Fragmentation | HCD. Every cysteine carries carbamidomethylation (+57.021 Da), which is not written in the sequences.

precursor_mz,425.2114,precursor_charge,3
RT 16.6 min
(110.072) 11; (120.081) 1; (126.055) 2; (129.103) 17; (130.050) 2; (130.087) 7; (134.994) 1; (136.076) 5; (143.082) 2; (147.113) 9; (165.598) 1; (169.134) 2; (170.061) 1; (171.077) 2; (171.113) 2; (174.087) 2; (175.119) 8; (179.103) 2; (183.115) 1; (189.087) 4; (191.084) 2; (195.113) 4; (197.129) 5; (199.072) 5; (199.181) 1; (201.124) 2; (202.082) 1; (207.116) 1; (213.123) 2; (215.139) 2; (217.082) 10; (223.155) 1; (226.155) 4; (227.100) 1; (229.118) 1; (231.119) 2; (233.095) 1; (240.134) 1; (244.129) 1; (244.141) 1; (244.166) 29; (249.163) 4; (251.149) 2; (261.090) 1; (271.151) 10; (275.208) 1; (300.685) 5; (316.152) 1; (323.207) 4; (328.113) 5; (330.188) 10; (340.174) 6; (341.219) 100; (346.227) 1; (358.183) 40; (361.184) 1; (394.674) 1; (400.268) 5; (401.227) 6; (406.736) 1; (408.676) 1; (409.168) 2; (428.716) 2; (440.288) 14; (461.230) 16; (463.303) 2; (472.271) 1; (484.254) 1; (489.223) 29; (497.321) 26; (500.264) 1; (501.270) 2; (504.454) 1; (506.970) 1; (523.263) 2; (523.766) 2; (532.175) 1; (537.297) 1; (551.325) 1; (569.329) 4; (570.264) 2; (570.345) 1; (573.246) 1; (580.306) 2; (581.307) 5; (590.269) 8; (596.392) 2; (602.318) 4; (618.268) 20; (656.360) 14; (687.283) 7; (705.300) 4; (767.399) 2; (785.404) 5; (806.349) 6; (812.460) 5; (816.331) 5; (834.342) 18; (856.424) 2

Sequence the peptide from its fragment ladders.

The neutral mass of the precursor (m/z 425.2114, 3+) is 1272.612 Da.

y series read C-terminus first; origin at water plus a proton (19.018):
y1 147.113: +128.095 = K
y2 244.166: +97.053 = P
y3 341.219: +97.053 = P
y4 440.288: +99.069 = V
y5 569.329: +129.041 = E
y6 656.360: +87.031 = S
y7 785.404: +129.044 = E
Remaining mass between the last y ion and MH+: 488.22 = a gap (residues unknown)

The b ladder begins at 1.007 (a proton) and is read from the N-terminus:
b2 271.151: +270.144 = a gap that could be N + R
b3 358.183: +87.032 = S
b4 489.223: +131.040 = M
b5 618.268: +129.045 = E
b6 705.300: +87.032 = S
b7 834.342: +129.042 = E

These singly charged ions give only part of the sequence: (270.144 Da)SMESEVPPK.

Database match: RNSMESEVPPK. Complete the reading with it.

- RN: calculated 270.144, observed 270.144
Its calculated mass is 1272.613 Da, and the precursor gives 1272.612.

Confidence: 0.99
Peak annotations:
341.219  y3
358.183  b3
489.223  b4
244.166  y2
618.268  b5
834.342  b7
129.103  y1-H2O
461.230  a4
656.360  y6
440.288  y4
271.151  b2
217.082  internal-ES
330.188  a3
147.113  y1
590.269  a5
687.283  b6-H2O
130.087  y1-NH3
806.349  a7
340.174  b3-H2O
816.331  b7-H2O
785.404  y7
199.072  internal-ES-H2O
197.129  internal-VP
705.300  b6
569.329  y5
323.207  y3-H2O
189.087  internal-ES-CO
226.155  y2-H2O
195.113  internal-PP
767.399  y7-H2O
171.113  y3(2+)
169.134  internal-VP-CO
201.124  internal-EV-CO
174.087  internal-NS-CO
202.082  internal-NS
233.095  internal-ME-CO
261.090  internal-ME
229.118  internal-EV
316.152  internal-SEV
551.325  y5-H2O